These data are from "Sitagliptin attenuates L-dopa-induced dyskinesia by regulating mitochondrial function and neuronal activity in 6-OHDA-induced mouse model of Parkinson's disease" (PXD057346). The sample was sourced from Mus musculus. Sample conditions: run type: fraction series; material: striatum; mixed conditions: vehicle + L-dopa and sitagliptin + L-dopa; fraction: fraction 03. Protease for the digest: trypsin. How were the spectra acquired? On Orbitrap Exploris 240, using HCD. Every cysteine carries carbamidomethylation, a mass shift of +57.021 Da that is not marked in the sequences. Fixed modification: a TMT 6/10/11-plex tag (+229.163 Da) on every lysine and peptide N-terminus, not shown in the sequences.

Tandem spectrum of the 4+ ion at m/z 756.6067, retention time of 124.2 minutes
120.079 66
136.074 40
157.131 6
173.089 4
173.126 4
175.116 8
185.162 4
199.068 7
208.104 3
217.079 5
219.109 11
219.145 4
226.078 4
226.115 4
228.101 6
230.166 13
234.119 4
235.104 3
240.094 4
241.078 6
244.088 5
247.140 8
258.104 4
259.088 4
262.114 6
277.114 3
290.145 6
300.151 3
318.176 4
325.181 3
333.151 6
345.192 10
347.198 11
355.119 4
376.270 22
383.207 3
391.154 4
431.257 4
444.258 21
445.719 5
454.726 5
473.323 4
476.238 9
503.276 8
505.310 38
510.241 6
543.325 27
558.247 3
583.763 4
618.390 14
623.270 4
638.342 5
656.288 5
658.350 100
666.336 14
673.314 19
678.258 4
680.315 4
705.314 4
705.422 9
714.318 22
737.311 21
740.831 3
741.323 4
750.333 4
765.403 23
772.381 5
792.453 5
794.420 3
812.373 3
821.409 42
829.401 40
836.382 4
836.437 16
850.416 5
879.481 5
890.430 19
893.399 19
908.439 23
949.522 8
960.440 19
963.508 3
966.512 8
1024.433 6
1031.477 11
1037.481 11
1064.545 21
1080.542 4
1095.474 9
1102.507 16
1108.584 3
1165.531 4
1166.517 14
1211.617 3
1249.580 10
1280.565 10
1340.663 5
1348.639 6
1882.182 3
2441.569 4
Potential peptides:
  DVVDYSEENFAIVFAAMGVNM(ox)ETAR, 0.99
Mods: oxidation on M21
Monoisotopic mass: 3022.4255 Da
Explained intensity: 66%
Backbone bonds with an ion: 18 of 24
Protein: V-type proton ATPase subunit B, brain isoform (Atp6v1b2, P62814)
Taxon: Mus musculus
Residues the ladder does not order: E8-N9, F10-F14, T23-A24
Interpreted peaks: 120.079: immonium F, 136.074: immonium Y, 173.089: internal-TA, 175.116: y1, 199.068: internal-SE-H2O, 217.079: internal-SE, 219.109: internal-FA, 219.145: internal-VF-CO, 226.078: internal-EN-H2O, 230.166: intact tag, 234.119: internal-NF-CO, 241.078: internal-EE-H2O, 244.088: internal-EN, 247.140: internal-VF, 259.088: internal-EE, 262.114: internal-NF, 290.145: internal-FAA, 318.176: internal-VFA, 333.151: internal-NFA, 345.192: b1, 347.198: y3, 391.154: internal-ENF, 431.257: internal-FAIV, 444.258: b2, 476.238: y4, 543.325: b3, 583.763: y11^2+, 623.270: y5, 658.350: b4, 673.314: y6-CH4SO, 737.311: y6, 772.381: y7-CH4SO, 821.409: b5, 829.401: y8-CH4SO, 836.382: y7, 890.430: b6-H2O, 893.399: y8, 908.439: b6, 960.440: y9-CH4SO, 1024.433: y9, 1031.477: y10-CH4SO, 1037.481: b7, 1095.474: y10, 1102.507: y11-CH4SO, 1166.517: y11, 1249.580: y12-CH4SO, 1280.565: b9, 1348.639: y13-CH4SO
Looks chimeric with: LCYVALDFEQEM(ox)ATAASSSSLEK [z=4] - 376.270: y1, 503.276: b2, 505.310: y2, 618.390: y3, 666.336: b3, 705.422: y4, 765.403: b4, 792.453: y5, 836.437: b5, 879.481: y6, 949.522: b6, 966.512: y7, 1064.545: b7, 1108.584: y9, 1211.617: b8